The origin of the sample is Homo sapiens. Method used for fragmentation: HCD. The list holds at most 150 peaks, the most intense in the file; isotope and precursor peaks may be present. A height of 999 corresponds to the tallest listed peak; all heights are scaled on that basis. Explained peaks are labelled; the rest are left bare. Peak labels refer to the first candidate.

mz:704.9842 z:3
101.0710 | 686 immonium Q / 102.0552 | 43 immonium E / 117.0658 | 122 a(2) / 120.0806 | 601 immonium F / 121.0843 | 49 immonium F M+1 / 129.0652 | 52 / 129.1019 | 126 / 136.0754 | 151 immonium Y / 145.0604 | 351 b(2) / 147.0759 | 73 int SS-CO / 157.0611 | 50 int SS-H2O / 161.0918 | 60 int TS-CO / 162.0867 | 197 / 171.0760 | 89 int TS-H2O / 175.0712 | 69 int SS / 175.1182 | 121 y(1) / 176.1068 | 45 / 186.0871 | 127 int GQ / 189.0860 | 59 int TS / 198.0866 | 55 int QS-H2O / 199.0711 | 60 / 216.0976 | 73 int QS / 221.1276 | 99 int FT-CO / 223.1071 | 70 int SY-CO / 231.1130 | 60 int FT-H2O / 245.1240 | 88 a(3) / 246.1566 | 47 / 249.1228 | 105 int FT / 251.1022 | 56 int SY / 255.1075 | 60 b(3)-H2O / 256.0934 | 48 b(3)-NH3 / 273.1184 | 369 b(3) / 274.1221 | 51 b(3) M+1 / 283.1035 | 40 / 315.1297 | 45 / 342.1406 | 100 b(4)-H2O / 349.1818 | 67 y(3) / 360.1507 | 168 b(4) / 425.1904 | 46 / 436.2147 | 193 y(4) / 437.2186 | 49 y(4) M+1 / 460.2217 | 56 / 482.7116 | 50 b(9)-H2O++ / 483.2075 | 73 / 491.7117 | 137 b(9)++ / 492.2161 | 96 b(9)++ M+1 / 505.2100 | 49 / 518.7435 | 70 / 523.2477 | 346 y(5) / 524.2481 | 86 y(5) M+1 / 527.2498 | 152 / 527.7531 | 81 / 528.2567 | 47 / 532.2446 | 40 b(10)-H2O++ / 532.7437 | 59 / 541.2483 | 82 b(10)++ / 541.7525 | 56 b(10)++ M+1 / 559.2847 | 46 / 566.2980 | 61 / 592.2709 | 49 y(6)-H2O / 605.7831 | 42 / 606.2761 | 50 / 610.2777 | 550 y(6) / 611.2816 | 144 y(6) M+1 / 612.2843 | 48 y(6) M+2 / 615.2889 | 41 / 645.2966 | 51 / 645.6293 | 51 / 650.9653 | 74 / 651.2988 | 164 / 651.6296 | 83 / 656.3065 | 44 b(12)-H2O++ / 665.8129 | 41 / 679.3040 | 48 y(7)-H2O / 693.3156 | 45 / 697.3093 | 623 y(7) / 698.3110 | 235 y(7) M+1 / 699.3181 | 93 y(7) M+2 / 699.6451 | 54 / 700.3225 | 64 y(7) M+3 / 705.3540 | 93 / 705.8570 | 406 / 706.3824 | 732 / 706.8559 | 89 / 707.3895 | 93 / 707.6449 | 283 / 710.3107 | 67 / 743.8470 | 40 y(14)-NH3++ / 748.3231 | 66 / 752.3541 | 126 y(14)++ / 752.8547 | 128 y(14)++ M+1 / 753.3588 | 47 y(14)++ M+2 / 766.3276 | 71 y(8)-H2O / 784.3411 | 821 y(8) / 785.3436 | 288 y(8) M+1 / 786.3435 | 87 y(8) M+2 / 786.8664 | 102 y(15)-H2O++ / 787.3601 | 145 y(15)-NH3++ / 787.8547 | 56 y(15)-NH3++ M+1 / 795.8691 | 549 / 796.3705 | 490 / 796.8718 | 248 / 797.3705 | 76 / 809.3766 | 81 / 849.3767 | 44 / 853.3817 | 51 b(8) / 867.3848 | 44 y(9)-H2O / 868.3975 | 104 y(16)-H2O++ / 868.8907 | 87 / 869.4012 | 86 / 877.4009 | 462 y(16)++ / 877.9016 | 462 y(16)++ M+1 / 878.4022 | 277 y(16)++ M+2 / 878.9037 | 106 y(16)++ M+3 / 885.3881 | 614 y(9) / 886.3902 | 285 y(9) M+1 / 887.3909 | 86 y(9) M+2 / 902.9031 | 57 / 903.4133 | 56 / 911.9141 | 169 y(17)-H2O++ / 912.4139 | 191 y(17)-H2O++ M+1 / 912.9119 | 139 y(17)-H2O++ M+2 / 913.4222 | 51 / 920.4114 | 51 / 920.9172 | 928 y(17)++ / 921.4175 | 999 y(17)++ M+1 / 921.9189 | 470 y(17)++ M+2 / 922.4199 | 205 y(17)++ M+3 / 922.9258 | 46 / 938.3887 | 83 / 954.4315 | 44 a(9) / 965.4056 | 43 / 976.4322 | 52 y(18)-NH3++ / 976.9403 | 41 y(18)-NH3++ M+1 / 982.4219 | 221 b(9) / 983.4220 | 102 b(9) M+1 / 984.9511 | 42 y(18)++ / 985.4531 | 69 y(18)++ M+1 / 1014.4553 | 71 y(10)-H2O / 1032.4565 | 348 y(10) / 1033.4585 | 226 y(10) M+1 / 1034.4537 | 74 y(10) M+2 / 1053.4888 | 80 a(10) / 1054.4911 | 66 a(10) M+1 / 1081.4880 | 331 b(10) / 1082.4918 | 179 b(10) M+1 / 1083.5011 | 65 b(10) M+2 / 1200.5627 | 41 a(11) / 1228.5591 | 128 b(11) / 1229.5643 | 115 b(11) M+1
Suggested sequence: SGQSYSSREVFTSSSSSSSR
How sure: 99%
Formula: C84H133N27O37
Share of listed intensity explained: 74%
Protein: Keratin, type I cytoskeletal 16 (KRT16, P08779)
Organism: Homo sapiens
Stretches of unproven order: S1-G2, Y5-S6, S7-R8